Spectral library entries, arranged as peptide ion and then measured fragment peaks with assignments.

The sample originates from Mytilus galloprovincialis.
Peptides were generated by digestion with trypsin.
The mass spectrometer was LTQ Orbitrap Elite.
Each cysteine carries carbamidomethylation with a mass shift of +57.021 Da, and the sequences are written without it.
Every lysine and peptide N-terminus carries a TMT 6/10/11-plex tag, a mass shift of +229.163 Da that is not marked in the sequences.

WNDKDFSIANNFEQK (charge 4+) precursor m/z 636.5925
[102.05,45] [E immonium]
[110.07,431]
[120.08,594] [F immonium]
[173.13,43]
[173.15,47]
[230.17,660] [whole tag]
[251.25,460]
[253.24,445]
[253.25,497]
[255.25,569]
[255.26,436]
[257.25,539]
[259.26,549]
[259.27,464]
[330.27,41]
[376.28,569] [y1]
[377.24,81]
[476.31,61]
[487.31,139] [y2-NH3]
[501.79,48] [b4++]
[504.33,397] [y2]
[523.34,111]
[577.35,116]
[594.38,196]
[615.36,74] [y3-H2O]
[632.84,88] [b6++]
[633.38,340] [y3]
[645.32,127] [b3]
[663.36,12]
[667.35,50] [b7-H2O++]
[667.85,112]
[676.86,35]
[690.44,62]
[707.46,71]
[780.44,65] [y4]
[819.48,96]
[825.94,62]
[836.51,69]
[934.51,446]
[1113.56,199]
[1114.56,498]
[1116.57,468]
[1117.60,500] [b5]
[1271.69,999]
[1323.71,270] [a7]
[1351.70,594] [b7]
[1436.78,126]
Estimated confidence: near certain, 99%

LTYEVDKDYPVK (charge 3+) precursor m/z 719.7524
[110.07,32]
[120.08,19]
[136.08,29] [Y immonium]
[155.13,20]
[169.13,12]
[173.15,41]
[175.12,12]
[175.16,15]
[186.15,39]
[188.16,27]
[222.16,14]
[229.17,15]
[230.17,495] [whole tag]
[237.12,15]
[248.18,35]
[253.24,355]
[253.25,999]
[257.25,417]
[259.26,266]
[259.27,151]
[261.27,347]
[265.12,17]
[313.26,12]
[315.26,65] [a1]
[343.25,111] [b1]
[351.31,18]
[376.28,130] [y1]
[400.28,18]
[416.31,11] [a2]
[444.30,54] [b2]
[457.30,100]
[473.29,21]
[473.33,20]
[475.34,17] [y2]
[528.37,58]
[556.37,38]
[572.40,125] [y3]
[607.36,25] [b3]
[659.53,12]
[660.34,18]
[735.46,88] [y4]
[736.41,71] [b4]
[835.47,19] [b5]
[850.48,18] [y5]
[950.50,66] [b6]
[979.49,17]
[1002.56,17]
[1053.62,12]
[1080.53,30]
[1265.66,19]
[1268.67,39]
[1281.71,16]
[1422.79,65] [b8]
[1431.72,15]
[1446.67,11]
[1593.79,12]
[1699.13,12]
[1762.76,12]
[1828.68,14]
[1830.99,12]
[1842.96,17]
[1847.97,20]
[1911.58,13]
[2000.11,35]
Estimated confidence: near certain, 99%

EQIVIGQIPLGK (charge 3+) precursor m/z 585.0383
[120.08,75]
[121.13,56]
[147.60,59]
[163.69,60]
[183.15,128]
[186.09,66] [internal GQ]
[216.65,58]
[219.79,56]
[226.12,65]
[229.02,76]
[230.17,227] [whole tag]
[251.25,394]
[255.25,360]
[255.26,296]
[257.25,136]
[257.27,105]
[259.27,121]
[261.27,157]
[261.82,59]
[276.97,60]
[297.51,55]
[301.00,58]
[305.94,67]
[320.24,59]
[331.22,72] [a1]
[345.94,56]
[363.33,58]
[372.75,63]
[376.27,73] [y1]
[406.83,58]
[409.39,78]
[433.30,537] [y2]
[469.87,88]
[477.86,69]
[483.27,70]
[487.27,443] [b2]
[488.75,69]
[508.88,70]
[546.38,278] [y3]
[572.36,133] [a3]
[576.09,92]
[588.77,92]
[599.06,75]
[600.36,805] [b3]
[604.59,76]
[643.43,765] [y4]
[699.42,999] [b4]
[741.72,73]
[745.06,88]
[754.89,84]
[812.50,163] [b5]
[869.53,226] [b6]
[883.01,110]
[886.56,90]
[928.09,85]
[963.34,89]
[997.58,192] [b7]
[1161.05,101]
[1266.17,108]
[1274.18,152]
[1514.44,110]
[1546.04,122]
[1548.36,109]
[1563.21,116]
Estimated confidence: near certain, 99%